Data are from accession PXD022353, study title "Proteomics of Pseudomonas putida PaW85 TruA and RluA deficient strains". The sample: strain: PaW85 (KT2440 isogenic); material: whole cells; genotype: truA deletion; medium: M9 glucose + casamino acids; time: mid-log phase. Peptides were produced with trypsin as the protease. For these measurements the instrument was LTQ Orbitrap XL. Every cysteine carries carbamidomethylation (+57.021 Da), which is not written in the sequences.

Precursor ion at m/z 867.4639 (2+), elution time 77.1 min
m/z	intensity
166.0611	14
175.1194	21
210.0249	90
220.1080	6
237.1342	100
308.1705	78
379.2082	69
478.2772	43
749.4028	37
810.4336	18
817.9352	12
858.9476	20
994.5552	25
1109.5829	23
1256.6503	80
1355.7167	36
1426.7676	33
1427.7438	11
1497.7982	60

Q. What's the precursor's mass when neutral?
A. 1732.913 Da, i.e. (m/z − 1.00728) × 2.

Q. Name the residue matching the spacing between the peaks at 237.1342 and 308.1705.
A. The match is alanine (A): gap 71.0363, residue mass 71.0371.

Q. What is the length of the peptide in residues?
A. A total of 15 residues.

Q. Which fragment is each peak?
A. 175.12 -> y1+; 237.13 -> b2+; 308.17 -> b3+; 379.21 -> b4+; 478.28 -> b5+; 749.40 -> y13++; 810.43 -> y6+; 817.94 -> y14++; 858.95 -> precursor-NH3++; 994.56 -> y8+; 1109.58 -> y9+; 1256.65 -> y10+; 1355.72 -> y11+; 1426.77 -> y12+; 1497.80 -> y13+

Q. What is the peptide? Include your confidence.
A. VHAAVFDAIQNQHKR, 99%

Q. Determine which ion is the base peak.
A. You are looking at b2+ at m/z 237.1342, which corresponds to the first 2 residues (VH), charge 1+.

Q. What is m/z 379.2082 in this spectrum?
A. The ion observed at m/z 379.2082 is b4+. It represents the first 4 residues (VHAA), charge 1+.

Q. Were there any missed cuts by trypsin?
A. 1, after K14.